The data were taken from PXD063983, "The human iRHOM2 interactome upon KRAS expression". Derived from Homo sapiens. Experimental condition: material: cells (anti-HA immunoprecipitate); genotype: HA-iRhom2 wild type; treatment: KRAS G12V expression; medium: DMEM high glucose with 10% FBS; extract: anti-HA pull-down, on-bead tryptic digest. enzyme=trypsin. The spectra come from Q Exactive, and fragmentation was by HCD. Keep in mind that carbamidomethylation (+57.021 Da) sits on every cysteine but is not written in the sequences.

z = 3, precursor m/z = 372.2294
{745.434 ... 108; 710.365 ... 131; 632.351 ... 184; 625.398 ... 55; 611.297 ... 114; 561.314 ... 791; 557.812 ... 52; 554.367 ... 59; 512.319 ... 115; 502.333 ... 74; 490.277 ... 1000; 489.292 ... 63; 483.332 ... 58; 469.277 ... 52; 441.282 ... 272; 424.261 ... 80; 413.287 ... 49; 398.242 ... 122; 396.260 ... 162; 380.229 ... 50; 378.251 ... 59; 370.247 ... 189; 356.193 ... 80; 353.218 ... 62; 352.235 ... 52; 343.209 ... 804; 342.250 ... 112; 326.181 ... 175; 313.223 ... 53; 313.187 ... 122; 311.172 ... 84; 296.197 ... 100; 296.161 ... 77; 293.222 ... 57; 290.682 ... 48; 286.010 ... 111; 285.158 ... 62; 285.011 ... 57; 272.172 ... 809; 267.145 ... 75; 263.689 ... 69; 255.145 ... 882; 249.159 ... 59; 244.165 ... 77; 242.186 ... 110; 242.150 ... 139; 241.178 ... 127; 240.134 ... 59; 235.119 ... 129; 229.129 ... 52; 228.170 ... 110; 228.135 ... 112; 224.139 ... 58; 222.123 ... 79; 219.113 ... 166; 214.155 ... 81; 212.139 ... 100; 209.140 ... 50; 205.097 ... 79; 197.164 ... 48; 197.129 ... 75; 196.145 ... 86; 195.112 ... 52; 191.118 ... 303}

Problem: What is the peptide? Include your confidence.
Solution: IKQLAAFAPR
Est. probability: 0.99

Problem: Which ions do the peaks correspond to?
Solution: 490.277 [y4], 255.145 [y2-NH3], 272.172 [y2], 343.209 [y3], 561.314 [y5], 191.118 [int(AF-CO)], 441.282 [int(KQLA)], 370.247 [b3], 632.351 [y6], 326.181 [y3-NH3], 219.113 [int(AF)], 242.150 [int(QL)], 313.187 [int(QLA)], 342.250 [a3], 242.186 [b2], 745.434 [y7], 214.155 [int(QL-CO)], 353.218 [b3-NH3], 554.367 [b5], 483.332 [b4], 625.398 [b6], 352.235 [b3-H2O]

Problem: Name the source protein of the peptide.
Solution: Transmembrane protein 201 (TMEM201, Q5SNT2), residues 132 to 141.

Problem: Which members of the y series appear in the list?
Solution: y2, y3, y4, y5, y6 and y7.